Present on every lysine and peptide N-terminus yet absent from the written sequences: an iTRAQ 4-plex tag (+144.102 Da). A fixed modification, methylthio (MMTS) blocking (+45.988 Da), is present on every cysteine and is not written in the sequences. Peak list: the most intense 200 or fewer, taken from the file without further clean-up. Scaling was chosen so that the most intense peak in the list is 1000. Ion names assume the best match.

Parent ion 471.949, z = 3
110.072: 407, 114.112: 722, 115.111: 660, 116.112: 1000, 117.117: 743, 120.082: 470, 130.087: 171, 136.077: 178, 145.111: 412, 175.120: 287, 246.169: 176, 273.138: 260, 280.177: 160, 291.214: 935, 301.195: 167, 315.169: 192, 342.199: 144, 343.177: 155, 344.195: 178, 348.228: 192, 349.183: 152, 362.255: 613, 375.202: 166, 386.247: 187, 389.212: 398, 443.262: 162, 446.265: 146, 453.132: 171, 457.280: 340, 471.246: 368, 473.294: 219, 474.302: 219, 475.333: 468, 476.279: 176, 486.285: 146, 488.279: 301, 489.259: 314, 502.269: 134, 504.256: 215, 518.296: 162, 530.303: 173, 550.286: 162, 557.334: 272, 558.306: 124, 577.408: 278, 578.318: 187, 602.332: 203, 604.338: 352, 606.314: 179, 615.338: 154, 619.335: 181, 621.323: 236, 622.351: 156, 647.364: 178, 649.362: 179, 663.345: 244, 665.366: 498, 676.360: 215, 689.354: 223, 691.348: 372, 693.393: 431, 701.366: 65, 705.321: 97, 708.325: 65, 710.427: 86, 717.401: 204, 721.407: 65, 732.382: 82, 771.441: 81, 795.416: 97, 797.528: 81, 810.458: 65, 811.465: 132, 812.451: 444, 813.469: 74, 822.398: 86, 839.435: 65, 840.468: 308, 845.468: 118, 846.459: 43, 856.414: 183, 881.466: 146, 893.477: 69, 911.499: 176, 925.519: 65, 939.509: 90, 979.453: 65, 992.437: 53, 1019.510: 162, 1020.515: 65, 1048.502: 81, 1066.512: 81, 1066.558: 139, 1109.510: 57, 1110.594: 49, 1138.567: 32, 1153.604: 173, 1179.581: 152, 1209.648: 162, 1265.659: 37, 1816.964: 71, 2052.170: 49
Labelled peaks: 116.11 reporter; 291.21 y1; 117.12 reporter; 114.11 reporter; 115.11 reporter; 362.26 y2; 120.08 immonium F; 475.33 y3; 693.39 b5; 145.11 whole tag; 604.34 b4-H2O; 840.47 b6; 557.33 y9++; 676.36 b5-NH3; 136.08 immonium Y; 518.30 b8-NH3++; 622.35 b4; 939.51 b7
Candidate peptides:
- RGYTAFVLAK (99%)
Modifications: only the fixed ones; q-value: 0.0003

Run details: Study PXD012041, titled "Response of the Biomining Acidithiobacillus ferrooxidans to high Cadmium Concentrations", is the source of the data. Sample source (organism): Acidithiobacillus ferrooxidans ATCC 53993. Protease used: trypsin. Analysis was carried out on TripleTOF 5600.